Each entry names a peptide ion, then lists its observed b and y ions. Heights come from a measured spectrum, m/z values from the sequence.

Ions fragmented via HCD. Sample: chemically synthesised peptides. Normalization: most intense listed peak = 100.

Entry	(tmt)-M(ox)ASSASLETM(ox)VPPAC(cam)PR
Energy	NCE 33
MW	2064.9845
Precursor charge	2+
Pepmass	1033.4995
Mass|intensity (%)|Annotation
1618.756|3|y15
1373.655|4|y12
1369.654|9|b11
1270.586|5|b10
1173.539|4|y10
1123.550|5|b9
1044.496|7|y9
1022.503|11|b8
943.449|4|y8
893.460|6|b7
796.413|13|y7
780.376|9|b6
697.345|100|y6
693.344|7|b5
622.307|5|b4
600.292|10|y5
535.275|6|b3
448.243|7|b2
432.202|9|y3
377.206|13|b1
272.172|13|y2
175.119|5|y1

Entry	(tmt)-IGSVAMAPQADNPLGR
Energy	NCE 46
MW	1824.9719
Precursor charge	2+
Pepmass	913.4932
Mass|intensity (%)|Annotation
1240.610|2|y12
1038.533|3|y10
967.496|9|y9
859.491|24|b7
788.454|45|b6
742.384|4|y7
671.347|4|y6
670.343|3|y13(2+)
657.413|100|b5
586.376|57|b4
556.320|77|y5
487.308|76|b3
442.277|39|y4
400.276|46|b2
343.254|59|b1
232.140|15|y2
175.119|67|y1

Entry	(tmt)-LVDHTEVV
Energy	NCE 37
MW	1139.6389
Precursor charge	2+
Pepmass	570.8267
Mass|intensity (%)|Annotation
924.499|4|b6
795.456|4|b5
694.409|24|b4
557.350|100|b3
512.287|7|b7(2+)
462.753|55|b6(2+)
442.323|9|b2
398.232|62|b5(2+)
347.708|81|b4(2+)
343.254|9|b1
217.155|9|y2
118.086|4|y1

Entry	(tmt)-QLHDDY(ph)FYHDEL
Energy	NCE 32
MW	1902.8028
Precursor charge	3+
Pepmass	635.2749
Mass|intensity (%)|Annotation
1391.587|9|b8
1296.446|14|y9
1228.524|9|b7
1181.419|7|y8
1066.392|5|y7
886.861|7|b11(2+)
823.362|11|y6
822.340|18|b10(2+)
764.827|7|b9(2+)
723.399|5|b4
717.256|5|y10(2+)
696.297|20|b8(2+)
676.294|9|y5
614.766|86|b7(2+)
608.372|14|b3
541.231|100|b6(2+)
513.230|27|y4
471.313|70|b2
419.716|55|b5(2+)
362.203|57|b4(2+)
358.229|32|b1
304.690|50|b3(2+)
261.145|2|y2
132.102|11|y1
120.081|9|immonium F

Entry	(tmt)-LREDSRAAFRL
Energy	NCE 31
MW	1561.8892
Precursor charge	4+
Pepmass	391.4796
Mass|intensity (%)|Annotation
577.346|11|y5
532.778|9|y9(2+)
506.309|11|y4
468.257|6|y8(2+)
435.271|17|y3
425.905|3|b9(3+)
415.732|9|b5(2+)
410.743|77|y7(2+)
376.882|3|b8(3+)
372.216|100|b4(2+)
353.203|6|b7(3+)
343.254|9|b1
329.524|11|b6(3+)
314.703|6|b3(2+)
250.181|6|b2(2+)
132.102|3|y1